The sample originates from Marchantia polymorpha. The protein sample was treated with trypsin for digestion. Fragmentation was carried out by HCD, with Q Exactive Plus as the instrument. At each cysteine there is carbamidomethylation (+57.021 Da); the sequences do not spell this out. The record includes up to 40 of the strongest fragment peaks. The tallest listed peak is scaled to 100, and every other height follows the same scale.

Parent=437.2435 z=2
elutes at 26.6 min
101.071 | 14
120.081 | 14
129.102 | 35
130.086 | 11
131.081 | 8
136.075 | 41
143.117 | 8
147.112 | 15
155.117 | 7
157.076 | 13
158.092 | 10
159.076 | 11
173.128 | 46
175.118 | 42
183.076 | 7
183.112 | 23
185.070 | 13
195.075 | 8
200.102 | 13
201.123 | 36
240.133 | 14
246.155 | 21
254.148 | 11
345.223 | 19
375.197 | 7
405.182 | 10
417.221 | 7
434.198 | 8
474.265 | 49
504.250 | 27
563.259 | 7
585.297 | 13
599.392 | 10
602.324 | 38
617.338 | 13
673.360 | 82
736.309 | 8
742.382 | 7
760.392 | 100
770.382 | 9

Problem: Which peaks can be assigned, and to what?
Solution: 175.118 is y1, 246.155 is y2, 345.223 is y3, 474.265 is y4, 602.324 is y5, 673.360 is y6, 760.392 is y7, 201.123 is b2, 158.092 is y1-17, 585.297 is y5-17, 742.382 is y7-18, 183.112 is b2-18, 254.148 is b3-18, 173.128 is a2, 131.081 is SA-28 internal, 159.076 is SA internal, 200.102 is AQ internal, 101.071 is imm Q

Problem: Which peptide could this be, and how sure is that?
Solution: {"LSAQEVAR": "firm"}